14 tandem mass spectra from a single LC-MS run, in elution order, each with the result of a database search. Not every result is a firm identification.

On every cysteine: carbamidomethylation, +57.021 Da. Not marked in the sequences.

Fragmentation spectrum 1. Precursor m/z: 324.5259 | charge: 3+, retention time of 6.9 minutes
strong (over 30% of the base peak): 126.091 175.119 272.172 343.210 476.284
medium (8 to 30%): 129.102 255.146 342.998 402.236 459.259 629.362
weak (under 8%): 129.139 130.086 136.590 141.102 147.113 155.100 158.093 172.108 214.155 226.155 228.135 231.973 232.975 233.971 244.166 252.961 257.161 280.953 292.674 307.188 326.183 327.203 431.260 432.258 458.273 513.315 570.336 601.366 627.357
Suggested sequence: KKTPTGSPR (40%)
Explained peaks: 129.102 [b2 2+] | 136.590 [y2 2+] | 158.093 [y1-NH3] | 175.119 [y1] | 255.146 [y2-NH3] | 272.172 [y2] | 307.188 [b6 2+] | 327.203 [int(KTP)]

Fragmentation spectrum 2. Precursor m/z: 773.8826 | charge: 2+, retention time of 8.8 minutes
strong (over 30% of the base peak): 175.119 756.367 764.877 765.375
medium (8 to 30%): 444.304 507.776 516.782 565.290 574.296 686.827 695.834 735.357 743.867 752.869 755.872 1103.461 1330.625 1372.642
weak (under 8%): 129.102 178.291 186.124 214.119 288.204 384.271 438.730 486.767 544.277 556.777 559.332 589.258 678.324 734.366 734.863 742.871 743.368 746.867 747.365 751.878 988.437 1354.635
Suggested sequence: NVADDTRSEDLRR (98%)
Mods: none
Explained peaks: 175.119 [y1] | 186.124 [a2] | 214.119 [b2] | 444.304 [y3] | 507.776 [y8-H2O 2+] | 516.782 [y8 2+] | 559.332 [y4] | 565.290 [y9-H2O 2+] | 574.296 [y9 2+] | 686.827 [b12 2+] | 764.877 [p-H2O 2+] | 765.375 [p-NH3 2+] | 988.437 [b9] | 1103.461 [b10] | 1354.635 [b12-H2O] | 1372.642 [b12]

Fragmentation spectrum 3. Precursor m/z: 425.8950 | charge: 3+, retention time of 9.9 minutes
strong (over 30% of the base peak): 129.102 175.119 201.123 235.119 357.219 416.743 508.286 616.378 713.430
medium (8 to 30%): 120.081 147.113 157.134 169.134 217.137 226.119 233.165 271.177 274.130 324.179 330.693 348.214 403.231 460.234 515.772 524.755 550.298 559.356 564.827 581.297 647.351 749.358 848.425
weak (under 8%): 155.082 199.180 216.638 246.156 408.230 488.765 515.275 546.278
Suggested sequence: LADKVNSSWQK (90%)
Mods: none
Species: Mus musculus
Explained peaks: 129.102 [y1-H2O] | 147.113 [y1] | 157.134 [a2] | 488.765 [y8 2+] | 546.278 [y9 2+] | 749.358 [y6] | 848.425 [y7]

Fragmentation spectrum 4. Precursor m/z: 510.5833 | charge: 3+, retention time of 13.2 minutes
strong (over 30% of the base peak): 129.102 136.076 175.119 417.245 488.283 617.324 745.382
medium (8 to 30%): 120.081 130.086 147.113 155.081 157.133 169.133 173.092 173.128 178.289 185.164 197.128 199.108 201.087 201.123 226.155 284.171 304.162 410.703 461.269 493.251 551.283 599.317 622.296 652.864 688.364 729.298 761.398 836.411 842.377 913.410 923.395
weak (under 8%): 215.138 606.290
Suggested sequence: IGGHGAEYGAEALER (80%); else VGGHAAEYGAEALER (5%)
Another sequence also explains some of the peaks.
Explained peaks (top candidate): 136.076 [Imm-Y] | 173.092 [int(AE-CO)] | 175.119 [y1] | 201.087 [int(AE)] | 304.162 [y2] | 417.245 [y3] | 488.283 [y4] | 493.251 [b6] | 599.317 [y5-H2O] | 617.324 [y5] | 622.296 [b7] | 688.364 [y6] | 745.382 [y7] | 842.377 [b9] | 913.410 [b10]

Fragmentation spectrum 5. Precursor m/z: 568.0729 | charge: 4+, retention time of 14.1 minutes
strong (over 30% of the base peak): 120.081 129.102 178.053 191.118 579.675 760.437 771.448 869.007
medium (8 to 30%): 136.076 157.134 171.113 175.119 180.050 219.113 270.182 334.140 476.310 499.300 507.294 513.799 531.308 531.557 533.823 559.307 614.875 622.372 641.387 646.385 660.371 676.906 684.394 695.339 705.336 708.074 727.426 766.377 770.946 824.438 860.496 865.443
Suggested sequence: FADAKPVSTASKDTLVRPPIR (99%)
Mods: none
Species: Mus musculus
Explained peaks: 120.081 [Imm-F] | 175.119 [y1] | 191.118 [a2] | 219.113 [b2] | 334.140 [b3] | 476.310 [y8 2+] | 531.308 [y20 4+] | 531.557 [y20 4+ isotope] | 533.823 [y9 2+] | 579.675 [y16 3+] | 622.372 [y17 3+] | 641.387 [y11 2+] | 676.906 [y12 2+] | 684.394 [y19 3+] | 708.074 [y20 3+] | 727.426 [y13 2+] | 770.946 [y14 2+] | 771.448 [y14 2+ isotope] | 860.496 [y16-NH3 2+] | 869.007 [y16 2+]

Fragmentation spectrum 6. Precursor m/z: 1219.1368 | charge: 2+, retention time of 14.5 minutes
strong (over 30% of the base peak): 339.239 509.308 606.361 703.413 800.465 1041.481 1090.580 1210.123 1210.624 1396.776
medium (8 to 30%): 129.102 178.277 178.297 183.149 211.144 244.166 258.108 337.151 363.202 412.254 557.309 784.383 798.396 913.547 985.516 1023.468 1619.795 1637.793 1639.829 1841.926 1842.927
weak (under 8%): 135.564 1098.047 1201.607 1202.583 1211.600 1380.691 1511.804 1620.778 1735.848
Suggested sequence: EQPLKSDQDPEKELPPPPPAPK (99%)
Mods: none
Species: Mus musculus
Explained peaks: 129.102 [y1-H2O] | 183.149 [int(PL-CO)] | 211.144 [int(PL)] | 244.166 [y2] | 258.108 [b2] | 337.151 [b3-H2O] | 339.239 [int(PLK)] | 363.202 [int(PPPA)] | 412.254 [y4] | 509.308 [y5] | 557.309 [int(PPPPPA)] | 606.361 [y6] | 703.413 [y7] | 798.396 [b7] | 800.465 [y8] | 913.547 [y9] | 985.516 [y18 2+] | 1023.468 [b9-H2O] | 1041.481 [b9] | 1090.580 [y20 2+] | 1210.123 [p-H2O 2+] | 1210.624 [p-NH3 2+] | 1396.776 [y13] | 1511.804 [y14] | 1619.795 [b14-H2O] | 1620.778 [b14-NH3] | 1637.793 [b14] | 1841.926 [y17] | 1842.927 [y17 isotope]

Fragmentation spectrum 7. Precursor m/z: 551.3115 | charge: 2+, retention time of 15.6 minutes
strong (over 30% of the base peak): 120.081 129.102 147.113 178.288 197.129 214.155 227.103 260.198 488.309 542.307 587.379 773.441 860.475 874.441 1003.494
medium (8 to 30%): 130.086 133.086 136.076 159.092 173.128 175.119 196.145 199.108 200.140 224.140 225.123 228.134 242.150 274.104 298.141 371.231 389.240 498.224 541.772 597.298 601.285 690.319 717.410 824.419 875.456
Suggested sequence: QLSGEVVELK (99%)
Mods: none
Species: Mus musculus
Explained peaks: 129.102 [y1-H2O] | 130.086 [y1-NH3] | 147.113 [y1] | 214.155 [a2] | 224.140 [b2-H2O] | 225.123 [b2-NH3] | 242.150 [b2] | 260.198 [y2] | 274.104 [int(SGE)] | 371.231 [y3-H2O] | 389.240 [y3] | 488.309 [y4] | 498.224 [b5-NH3] | 542.307 [p-H2O 2+] | 587.379 [y5] | 773.441 [y7] | 824.419 [b8-H2O] | 860.475 [y8]

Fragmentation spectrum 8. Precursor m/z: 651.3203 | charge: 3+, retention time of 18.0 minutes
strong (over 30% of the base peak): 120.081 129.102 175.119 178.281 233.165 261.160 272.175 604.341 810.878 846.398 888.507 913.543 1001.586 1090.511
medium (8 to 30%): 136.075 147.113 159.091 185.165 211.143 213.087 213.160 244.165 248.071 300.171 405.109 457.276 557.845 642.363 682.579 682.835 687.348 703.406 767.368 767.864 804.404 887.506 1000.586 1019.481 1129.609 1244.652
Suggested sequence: LFASCEDSEPLVSVKDR (99%)
Mods: only the fixed ones
Species: Mus musculus
Explained peaks: 120.081 [Imm-F] | 175.119 [y1] | 185.165 [int(LV-CO)] | 211.143 [int(PL)] | 213.160 [int(LV)] | 233.165 [a2] | 248.071 [int(SC)] | 261.160 [b2] | 405.109 [int(CED)] | 457.276 [y8 2+] | 604.341 [y5] | 687.348 [y12 2+] | 703.406 [y6] | 767.368 [y13 2+] | 767.864 [y13 2+ isotope] | 810.878 [y14 2+] | 846.398 [y15 2+] | 913.543 [y8] | 1129.609 [y10] | 1244.652 [y11]

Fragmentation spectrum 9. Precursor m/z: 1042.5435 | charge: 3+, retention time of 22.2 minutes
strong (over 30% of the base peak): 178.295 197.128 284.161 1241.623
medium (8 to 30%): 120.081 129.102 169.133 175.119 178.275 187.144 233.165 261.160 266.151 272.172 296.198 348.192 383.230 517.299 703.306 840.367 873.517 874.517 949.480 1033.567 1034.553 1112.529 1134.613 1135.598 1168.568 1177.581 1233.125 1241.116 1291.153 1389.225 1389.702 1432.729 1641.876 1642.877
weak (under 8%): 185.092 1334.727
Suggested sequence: unidentified

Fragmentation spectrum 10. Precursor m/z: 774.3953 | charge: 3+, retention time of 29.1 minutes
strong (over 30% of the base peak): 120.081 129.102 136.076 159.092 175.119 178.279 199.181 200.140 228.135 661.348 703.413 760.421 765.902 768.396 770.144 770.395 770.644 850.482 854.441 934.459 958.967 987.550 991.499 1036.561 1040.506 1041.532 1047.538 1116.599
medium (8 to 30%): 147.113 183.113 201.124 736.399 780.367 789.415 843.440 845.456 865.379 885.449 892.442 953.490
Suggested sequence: QVLLCFQQLMEEKNLNWK (55%)
Explained peaks: 120.081 [Imm-F] | 129.102 [y1-H2O] | 147.113 [y1] | 159.092 [Imm-W] | 200.140 [a2] | 228.135 [b2] | 768.396 [p-H2O 3+] | 854.441 [y13 2+] | 934.459 [y14 2+] | 1047.538 [y16 2+]

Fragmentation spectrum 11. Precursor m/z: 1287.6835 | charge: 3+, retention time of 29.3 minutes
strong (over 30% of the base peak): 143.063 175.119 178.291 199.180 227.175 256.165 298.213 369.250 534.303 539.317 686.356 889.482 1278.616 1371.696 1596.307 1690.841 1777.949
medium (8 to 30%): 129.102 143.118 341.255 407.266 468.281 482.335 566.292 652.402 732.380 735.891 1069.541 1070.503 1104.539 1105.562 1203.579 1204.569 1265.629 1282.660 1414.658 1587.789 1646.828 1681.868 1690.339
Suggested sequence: LIAALSTPSQQVQESVASCLPPLVPAVKEDAGGMIQR (90%)
Mods: only the fixed ones
Species: Mus musculus
Explained peaks: 175.119 [y1] | 199.180 [a2] | 227.175 [b2] | 256.165 [int(IAA)] | 298.213 [b3] | 341.255 [a4] | 369.250 [b4] | 407.266 [int(PPLV)] | 482.335 [b5] | 652.402 [b7-H2O] | 686.356 [y13 2+] | 732.380 [y7] | 735.891 [y14 2+] | 889.482 [y17 2+] | 1069.541 [y20 2+] | 1104.539 [y10] | 1371.696 [y13] | 1587.789 [y30-NH3 2+] | 1596.307 [y30 2+] | 1646.828 [y31 2+] | 1690.339 [y32 2+] | 1690.841 [y32 2+ isotope] | 1777.949 [y17]

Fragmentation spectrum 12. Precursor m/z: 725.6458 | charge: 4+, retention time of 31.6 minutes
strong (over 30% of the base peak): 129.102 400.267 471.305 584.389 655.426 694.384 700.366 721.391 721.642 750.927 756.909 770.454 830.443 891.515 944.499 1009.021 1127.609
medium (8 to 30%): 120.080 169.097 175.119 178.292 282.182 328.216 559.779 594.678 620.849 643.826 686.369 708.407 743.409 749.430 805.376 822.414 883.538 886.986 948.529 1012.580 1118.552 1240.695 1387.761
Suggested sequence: no reliable match

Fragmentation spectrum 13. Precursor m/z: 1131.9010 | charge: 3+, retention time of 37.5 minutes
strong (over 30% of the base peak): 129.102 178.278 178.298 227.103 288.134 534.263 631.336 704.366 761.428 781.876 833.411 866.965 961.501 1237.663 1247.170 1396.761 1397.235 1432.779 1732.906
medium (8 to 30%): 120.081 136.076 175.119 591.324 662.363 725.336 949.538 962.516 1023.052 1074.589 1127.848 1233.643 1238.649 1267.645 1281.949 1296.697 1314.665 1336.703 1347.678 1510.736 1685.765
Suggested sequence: unidentified

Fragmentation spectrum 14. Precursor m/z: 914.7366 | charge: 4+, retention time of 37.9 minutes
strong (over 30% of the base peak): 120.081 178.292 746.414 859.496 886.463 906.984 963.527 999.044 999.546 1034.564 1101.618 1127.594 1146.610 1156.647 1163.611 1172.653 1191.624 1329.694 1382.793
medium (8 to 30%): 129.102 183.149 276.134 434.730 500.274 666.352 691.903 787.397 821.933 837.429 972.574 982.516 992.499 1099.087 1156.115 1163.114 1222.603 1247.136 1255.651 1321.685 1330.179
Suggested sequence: NKLSDQTVLFQGAGEAALGIAHLVVMAMEKEGLSK (90%)
Mods: none
Species: Mus musculus
Explained peaks: 120.081 [Imm-F] | 129.102 [y1-H2O] | 276.134 [int(FQ)] | 434.730 [b8-H2O 2+] | 500.274 [b9 2+] | 666.352 [b12 2+] | 787.397 [b7] | 821.933 [y15 2+] | 837.429 [y25 3+] | 886.463 [b8] | 906.984 [y17 2+] | 963.527 [y18 2+] | 982.516 [b9-NH3] | 992.499 [y9] | 999.044 [y19 2+] | 999.546 [b9] | 1034.564 [y20 2+] | 1099.087 [y21 2+] | 1127.594 [y22 2+] | 1146.610 [b10] | 1163.114 [y23 2+] | 1163.611 [y23 2+ isotope] | 1191.624 [y24 2+] | 1222.603 [y11] | 1247.136 [y25-NH3 2+] | 1255.651 [y25 2+] | 1321.685 [y12]

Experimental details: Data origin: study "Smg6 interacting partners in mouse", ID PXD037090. The analysed material came from Mus musculus. Proteins were digested with trypsin. The fragmentation method was HCD, and the measurements were made on LTQ Orbitrap Elite.